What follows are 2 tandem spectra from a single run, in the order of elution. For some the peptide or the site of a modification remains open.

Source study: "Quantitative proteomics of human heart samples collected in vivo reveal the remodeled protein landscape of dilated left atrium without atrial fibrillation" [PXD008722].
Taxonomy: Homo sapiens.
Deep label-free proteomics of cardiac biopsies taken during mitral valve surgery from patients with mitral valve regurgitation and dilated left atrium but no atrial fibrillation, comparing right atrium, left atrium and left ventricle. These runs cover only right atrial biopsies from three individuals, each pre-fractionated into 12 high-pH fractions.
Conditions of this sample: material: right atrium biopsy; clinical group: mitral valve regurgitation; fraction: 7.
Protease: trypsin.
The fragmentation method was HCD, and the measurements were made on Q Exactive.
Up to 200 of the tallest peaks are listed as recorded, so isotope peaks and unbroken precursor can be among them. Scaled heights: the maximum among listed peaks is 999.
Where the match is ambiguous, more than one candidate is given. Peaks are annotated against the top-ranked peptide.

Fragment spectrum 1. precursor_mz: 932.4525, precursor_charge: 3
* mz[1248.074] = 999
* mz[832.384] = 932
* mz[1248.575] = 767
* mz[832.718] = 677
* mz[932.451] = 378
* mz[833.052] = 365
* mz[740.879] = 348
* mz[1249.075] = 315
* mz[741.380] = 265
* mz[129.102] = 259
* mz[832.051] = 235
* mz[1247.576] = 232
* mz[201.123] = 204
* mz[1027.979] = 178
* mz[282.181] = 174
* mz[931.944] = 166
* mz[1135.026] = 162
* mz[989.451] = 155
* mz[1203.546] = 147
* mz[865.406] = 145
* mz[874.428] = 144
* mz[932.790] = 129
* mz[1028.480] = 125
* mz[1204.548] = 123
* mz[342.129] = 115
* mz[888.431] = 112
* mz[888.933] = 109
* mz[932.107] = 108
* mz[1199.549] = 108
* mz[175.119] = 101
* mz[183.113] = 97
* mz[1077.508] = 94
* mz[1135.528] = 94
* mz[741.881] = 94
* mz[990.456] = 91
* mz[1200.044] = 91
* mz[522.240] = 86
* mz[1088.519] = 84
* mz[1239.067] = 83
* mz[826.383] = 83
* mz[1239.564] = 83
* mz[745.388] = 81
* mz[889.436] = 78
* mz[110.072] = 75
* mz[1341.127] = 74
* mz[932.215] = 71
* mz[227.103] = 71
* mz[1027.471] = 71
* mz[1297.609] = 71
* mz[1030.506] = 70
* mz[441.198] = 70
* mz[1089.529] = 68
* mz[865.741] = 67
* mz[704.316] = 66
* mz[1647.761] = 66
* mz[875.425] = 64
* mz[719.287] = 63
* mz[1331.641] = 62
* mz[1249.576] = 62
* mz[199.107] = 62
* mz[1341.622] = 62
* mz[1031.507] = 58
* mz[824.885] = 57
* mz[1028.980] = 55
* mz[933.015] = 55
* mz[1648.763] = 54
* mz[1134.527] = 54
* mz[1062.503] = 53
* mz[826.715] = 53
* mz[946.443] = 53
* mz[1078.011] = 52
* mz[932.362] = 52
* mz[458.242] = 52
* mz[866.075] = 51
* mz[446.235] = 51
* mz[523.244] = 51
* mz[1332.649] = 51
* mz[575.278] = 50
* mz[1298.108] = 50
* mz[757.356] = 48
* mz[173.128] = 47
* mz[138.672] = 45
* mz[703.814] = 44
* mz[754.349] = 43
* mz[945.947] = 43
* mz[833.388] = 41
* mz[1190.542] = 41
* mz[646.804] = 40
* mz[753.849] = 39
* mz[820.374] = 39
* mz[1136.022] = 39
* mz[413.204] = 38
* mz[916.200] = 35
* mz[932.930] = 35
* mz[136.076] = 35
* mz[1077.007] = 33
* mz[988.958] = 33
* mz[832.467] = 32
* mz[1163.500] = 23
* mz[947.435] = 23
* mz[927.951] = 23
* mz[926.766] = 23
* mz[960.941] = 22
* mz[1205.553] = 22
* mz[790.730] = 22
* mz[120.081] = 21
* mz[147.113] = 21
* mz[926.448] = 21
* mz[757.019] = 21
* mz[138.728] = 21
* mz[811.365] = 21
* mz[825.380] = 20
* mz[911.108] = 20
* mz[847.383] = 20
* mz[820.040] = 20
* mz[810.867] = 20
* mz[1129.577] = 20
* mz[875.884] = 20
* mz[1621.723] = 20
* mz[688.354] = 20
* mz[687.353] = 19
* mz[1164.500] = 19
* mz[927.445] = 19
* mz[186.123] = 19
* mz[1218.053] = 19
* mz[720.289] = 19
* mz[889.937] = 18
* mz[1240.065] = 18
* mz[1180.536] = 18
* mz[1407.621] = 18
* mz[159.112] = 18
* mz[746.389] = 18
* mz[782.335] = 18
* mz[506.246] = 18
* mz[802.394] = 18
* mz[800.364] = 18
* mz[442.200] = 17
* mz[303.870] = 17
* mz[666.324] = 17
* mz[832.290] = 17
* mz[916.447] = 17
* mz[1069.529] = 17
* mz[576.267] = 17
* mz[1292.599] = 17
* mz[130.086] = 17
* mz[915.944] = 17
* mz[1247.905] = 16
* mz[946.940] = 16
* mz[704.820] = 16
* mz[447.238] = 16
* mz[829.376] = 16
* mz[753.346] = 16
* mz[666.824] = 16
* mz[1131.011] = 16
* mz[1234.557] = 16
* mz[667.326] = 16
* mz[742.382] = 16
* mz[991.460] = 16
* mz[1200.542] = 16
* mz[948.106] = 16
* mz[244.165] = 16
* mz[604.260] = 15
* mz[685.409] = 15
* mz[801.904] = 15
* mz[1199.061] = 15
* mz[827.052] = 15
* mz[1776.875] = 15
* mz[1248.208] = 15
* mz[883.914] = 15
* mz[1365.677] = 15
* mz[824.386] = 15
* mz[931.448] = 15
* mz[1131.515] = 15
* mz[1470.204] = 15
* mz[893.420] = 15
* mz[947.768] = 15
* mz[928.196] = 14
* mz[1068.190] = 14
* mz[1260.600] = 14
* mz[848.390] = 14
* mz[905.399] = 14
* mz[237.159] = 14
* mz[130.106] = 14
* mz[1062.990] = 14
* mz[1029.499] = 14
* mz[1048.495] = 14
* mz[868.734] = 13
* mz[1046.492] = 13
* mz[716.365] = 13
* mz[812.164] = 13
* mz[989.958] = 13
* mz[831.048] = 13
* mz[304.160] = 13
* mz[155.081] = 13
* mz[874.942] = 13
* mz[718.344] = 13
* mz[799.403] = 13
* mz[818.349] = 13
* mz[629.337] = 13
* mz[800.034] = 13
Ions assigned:
* 136.076 = immonium Y
* 173.128 = a2
* 175.119 = y1
* 183.113 = b2-H2O
* 201.123 = b2
* 282.181 = b3-H2O
* 304.160 = y2
* 342.129 = int. PED
* 413.204 = int. SVPE
* 441.198 = int. VPED
* 442.200 = int. VPED+i
* 446.235 = y4
* 447.238 = y4+i
* 575.278 = y5
* 604.260 = int. PEDVY
* 666.324 = y12²⁺
* 666.824 = y12²⁺+i
* 667.326 = y12²⁺+2i
* 688.354 = y6
* 719.287 = int. PEDVYD
* 720.289 = int. PEDVYD+i
* 745.388 = y7
* 746.389 = y7+i
* 824.386 = y15²⁺
* 824.885 = y15²⁺+i
* 825.380 = y15²⁺+2i
* 832.051 = y22³⁺
* 832.384 = y22³⁺+i
* 832.718 = y22³⁺+2i
* 833.052 = y22³⁺+3i
* 874.428 = y8
* 875.425 = y8+i
* 888.431 = y16²⁺
* 888.933 = y16²⁺+i
* 889.436 = y16²⁺+2i
* 889.937 = y16²⁺+3i
* 945.947 = y17²⁺
* 946.443 = y17²⁺+i
* 946.940 = y17²⁺+2i
* 947.435 = y17²⁺+3i
* 989.451 = y9
* 990.456 = y9+i
* 991.460 = y9+2i
* 1027.471 = y18²⁺
* 1027.979 = y18²⁺+i
* 1028.480 = y18²⁺+2i
* 1028.980 = y18²⁺+3i
* 1077.007 = y19²⁺
* 1077.508 = y19²⁺+i
* 1078.011 = y19²⁺+2i
* 1088.519 = y10
* 1089.529 = y10+i
* 1134.527 = y20²⁺
* 1135.026 = y20²⁺+i
* 1135.528 = y20²⁺+2i
* 1136.022 = y20²⁺+3i
* 1190.542 = y21-NH3²⁺
* 1203.546 = y11
* 1204.548 = y11+i
* 1205.553 = y11+2i
* 1239.067 = y22-NH3²⁺
* 1239.564 = y22-NH3²⁺+i
* 1240.065 = y22-NH3²⁺+2i
* 1247.576 = y22²⁺
* 1248.074 = y22²⁺+i
* 1248.575 = y22²⁺+2i
* 1249.075 = y22²⁺+3i
* 1331.641 = y12
* 1332.649 = y12+i
* 1647.761 = y15
* 1648.763 = y15+i
Peptide candidates:
1. ISVPEDVYDKGC[Carbamidomethyl]VKDVDEGLEAAER isolated at M+2 | 0.99

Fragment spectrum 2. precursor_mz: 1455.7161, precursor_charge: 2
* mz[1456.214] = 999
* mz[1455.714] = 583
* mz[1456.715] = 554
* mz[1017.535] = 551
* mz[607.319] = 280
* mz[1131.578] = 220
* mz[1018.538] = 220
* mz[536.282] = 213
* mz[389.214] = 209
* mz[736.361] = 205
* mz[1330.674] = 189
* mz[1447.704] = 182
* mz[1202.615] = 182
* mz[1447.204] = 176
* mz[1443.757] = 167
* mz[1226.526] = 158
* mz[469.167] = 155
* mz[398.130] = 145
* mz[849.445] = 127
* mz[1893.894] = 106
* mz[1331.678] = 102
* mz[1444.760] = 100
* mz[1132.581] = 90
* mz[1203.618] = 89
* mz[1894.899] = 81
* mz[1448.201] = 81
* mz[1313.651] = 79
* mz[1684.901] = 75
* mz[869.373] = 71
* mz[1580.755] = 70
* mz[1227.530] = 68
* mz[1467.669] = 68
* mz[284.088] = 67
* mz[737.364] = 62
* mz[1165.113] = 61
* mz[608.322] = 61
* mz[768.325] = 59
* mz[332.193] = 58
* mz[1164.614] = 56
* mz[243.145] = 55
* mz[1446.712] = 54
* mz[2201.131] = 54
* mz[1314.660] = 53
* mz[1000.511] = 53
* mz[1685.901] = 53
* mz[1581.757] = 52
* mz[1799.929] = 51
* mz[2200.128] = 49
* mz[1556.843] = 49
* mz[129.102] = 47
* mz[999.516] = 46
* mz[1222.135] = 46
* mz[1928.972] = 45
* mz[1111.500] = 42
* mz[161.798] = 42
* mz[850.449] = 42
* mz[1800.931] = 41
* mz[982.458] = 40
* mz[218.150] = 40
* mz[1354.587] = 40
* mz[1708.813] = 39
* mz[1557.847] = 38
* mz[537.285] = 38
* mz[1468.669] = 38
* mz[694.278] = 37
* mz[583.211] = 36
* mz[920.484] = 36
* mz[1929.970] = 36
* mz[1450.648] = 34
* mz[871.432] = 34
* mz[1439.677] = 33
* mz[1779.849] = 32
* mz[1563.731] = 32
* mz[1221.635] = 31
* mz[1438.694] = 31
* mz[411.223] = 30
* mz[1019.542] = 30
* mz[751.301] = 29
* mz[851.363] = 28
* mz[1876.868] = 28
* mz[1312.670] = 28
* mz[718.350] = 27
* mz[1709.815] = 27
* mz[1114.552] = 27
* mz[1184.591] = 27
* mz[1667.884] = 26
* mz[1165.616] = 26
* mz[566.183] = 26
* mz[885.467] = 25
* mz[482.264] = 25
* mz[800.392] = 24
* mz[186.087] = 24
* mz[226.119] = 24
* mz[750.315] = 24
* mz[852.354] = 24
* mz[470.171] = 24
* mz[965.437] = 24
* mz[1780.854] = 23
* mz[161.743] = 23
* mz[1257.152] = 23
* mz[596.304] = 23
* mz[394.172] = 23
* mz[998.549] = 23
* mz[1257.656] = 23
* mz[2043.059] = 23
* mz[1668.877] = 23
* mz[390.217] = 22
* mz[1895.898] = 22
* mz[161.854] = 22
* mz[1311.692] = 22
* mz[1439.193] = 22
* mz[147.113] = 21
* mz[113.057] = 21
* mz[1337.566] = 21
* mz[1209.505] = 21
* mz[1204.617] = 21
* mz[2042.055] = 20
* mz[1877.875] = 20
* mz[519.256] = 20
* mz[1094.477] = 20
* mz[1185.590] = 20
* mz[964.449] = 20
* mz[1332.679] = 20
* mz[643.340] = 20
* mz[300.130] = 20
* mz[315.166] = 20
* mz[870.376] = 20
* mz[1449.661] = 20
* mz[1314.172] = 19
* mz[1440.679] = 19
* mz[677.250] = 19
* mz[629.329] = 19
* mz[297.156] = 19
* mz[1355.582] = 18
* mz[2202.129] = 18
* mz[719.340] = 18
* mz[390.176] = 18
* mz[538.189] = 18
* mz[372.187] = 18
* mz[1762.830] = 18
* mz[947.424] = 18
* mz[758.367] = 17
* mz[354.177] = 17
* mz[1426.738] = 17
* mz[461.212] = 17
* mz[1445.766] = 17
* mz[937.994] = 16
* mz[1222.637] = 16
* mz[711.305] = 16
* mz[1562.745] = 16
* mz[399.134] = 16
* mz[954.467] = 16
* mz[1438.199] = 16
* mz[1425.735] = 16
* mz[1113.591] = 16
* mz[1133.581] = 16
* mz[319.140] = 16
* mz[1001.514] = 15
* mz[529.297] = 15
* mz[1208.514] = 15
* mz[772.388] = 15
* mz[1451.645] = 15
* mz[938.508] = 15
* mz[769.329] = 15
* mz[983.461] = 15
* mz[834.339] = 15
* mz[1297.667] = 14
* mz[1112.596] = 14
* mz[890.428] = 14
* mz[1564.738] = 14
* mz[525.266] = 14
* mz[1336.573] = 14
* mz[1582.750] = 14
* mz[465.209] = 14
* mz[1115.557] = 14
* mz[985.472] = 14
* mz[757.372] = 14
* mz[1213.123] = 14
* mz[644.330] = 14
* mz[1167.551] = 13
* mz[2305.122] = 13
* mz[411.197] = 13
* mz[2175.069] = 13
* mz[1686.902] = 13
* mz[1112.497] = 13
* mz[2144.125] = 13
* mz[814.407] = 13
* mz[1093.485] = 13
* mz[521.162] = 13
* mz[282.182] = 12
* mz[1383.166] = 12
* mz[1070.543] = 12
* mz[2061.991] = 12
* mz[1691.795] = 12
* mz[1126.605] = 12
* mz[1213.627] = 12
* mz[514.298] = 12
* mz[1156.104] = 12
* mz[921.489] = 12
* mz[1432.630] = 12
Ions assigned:
* 129.102 = y1-H2O
* 147.113 = y1
* 186.087 = int. AN
* 218.150 = y2
* 243.145 = int. NK
* 282.182 = int. PAL
* 284.088 = b3
* 300.130 = int. NAN
* 315.166 = y3-NH3
* 319.140 = int. FGN
* 332.193 = y3
* 354.177 = int. ANPA
* 372.187 = y4-NH3
* 389.214 = y4
* 390.176 = int. AFGN
* 390.217 = y4+i
* 398.130 = b4
* 399.134 = b4+i
* 411.197 = int. QANP
* 411.223 = int. PALE
* 469.167 = b5
* 470.171 = b5+i
* 482.264 = int. PALEA
* 519.256 = y5-NH3
* 536.282 = y5
* 537.285 = y5+i
* 566.183 = b6-NH3
* 583.211 = b6
* 607.319 = y6
* 608.322 = y6+i
* 629.329 = int. PALEAF
* 694.278 = b7-NH3
* 711.305 = b7
* 718.350 = y7-H2O
* 719.340 = y7-NH3
* 736.361 = y7
* 737.364 = y7+i
* 750.315 = b8-H2O
* 751.301 = b8-NH3
* 768.325 = b8
* 769.329 = b8+i
* 849.445 = y8
* 850.449 = y8+i
* 851.363 = b9-H2O
* 852.354 = b9-NH3
* 869.373 = b9
* 870.376 = b9+i
* 890.428 = b17²⁺
* 920.484 = y9
* 921.489 = y9+i
* 954.467 = a10
* 964.449 = b10-H2O
* 965.437 = b10-NH3
* 982.458 = b10
* 983.461 = b10+i
* 999.516 = y10-H2O
* 1000.511 = y10-NH3
* 1001.514 = y10-NH3+i
* 1017.535 = y10
* 1018.538 = y10+i
* 1019.542 = y10+2i
* 1093.485 = b11-H2O
* 1094.477 = b11-NH3
* 1111.500 = b11
* 1112.497 = b11+i
* 1114.552 = y11-NH3
* 1115.557 = y11-NH3+i
* 1131.578 = y11
* 1132.581 = y11+i
* 1133.581 = y11+2i
* 1156.104 = y22-NH3²⁺
* 1164.614 = y22²⁺
* 1165.113 = y22²⁺+i
* 1165.616 = y22²⁺+2i
* 1202.615 = y12
* 1203.618 = y12+i
* 1204.617 = y12+2i
* 1208.514 = b12-H2O
* 1209.505 = b12-NH3
* 1213.123 = y23-NH3²⁺
* 1213.627 = y23-NH3²⁺+i
* 1221.635 = y23²⁺
* 1222.135 = y23²⁺+i
* 1222.637 = y23²⁺+2i
* 1226.526 = b12
* 1227.530 = b12+i
* 1257.152 = y24²⁺
* 1257.656 = y24²⁺+i
* 1312.670 = y13-H2O
* 1313.651 = y13-NH3
* 1314.172 = y25²⁺
* 1314.660 = y13-NH3+i
* 1330.674 = y13
* 1331.678 = y13+i
* 1332.679 = y13+2i
* 1336.573 = b13-H2O
* 1337.566 = b13-NH3
* 1354.587 = b13
* 1355.582 = b13+i
* 1425.735 = y14-H2O
* 1426.738 = y14-NH3
* 1439.677 = a14
* 1440.679 = a14+i
* 1443.757 = y14
* 1444.760 = y14+i
* 1445.766 = y14+2i
* 1446.712 = precursor-H2O²⁺
* 1447.204 = precursor-NH3²⁺
* 1447.704 = precursor-NH3²⁺+i
* 1448.201 = precursor-NH3²⁺+2i
* 1449.661 = b14-H2O
* 1450.648 = b14-NH3
* 1451.645 = b14-NH3+i
* 1455.714 = precursor²⁺
* 1456.214 = precursor²⁺+i
* 1456.715 = precursor²⁺+2i
* 1467.669 = b14
* 1468.669 = b14+i
* 1556.843 = y15
* 1557.847 = y15+i
* 1562.745 = b15-H2O
* 1563.731 = b15-NH3
* 1564.738 = b15-NH3+i
* 1580.755 = b15
* 1581.757 = b15+i
* 1582.750 = b15+2i
* 1667.884 = y16-NH3
* 1668.877 = y16-NH3+i
* 1684.901 = y16
* 1685.901 = y16+i
* 1686.902 = y16+2i
* 1691.795 = b16-NH3
* 1708.813 = b16
* 1709.815 = b16+i
* 1762.830 = b17-NH3
* 1779.849 = b17
* 1780.854 = b17+i
* 1799.929 = y17
* 1800.931 = y17+i
* 1876.868 = b18-NH3
* 1877.875 = b18-NH3+i
* 1893.894 = b18
* 1894.899 = b18+i
* 1895.898 = b18+2i
* 1928.972 = y18
* 1929.970 = y18+i
* 2042.055 = y19
* 2043.059 = y19+i
* 2061.991 = b20
* 2175.069 = b21
* 2200.128 = y21
* 2201.131 = y21+i
* 2202.129 = y21+2i
Peptide candidates:
1. DN[Ammonia-loss]ANANKGTLEDQIIQANPALEAFGNAK | 0.70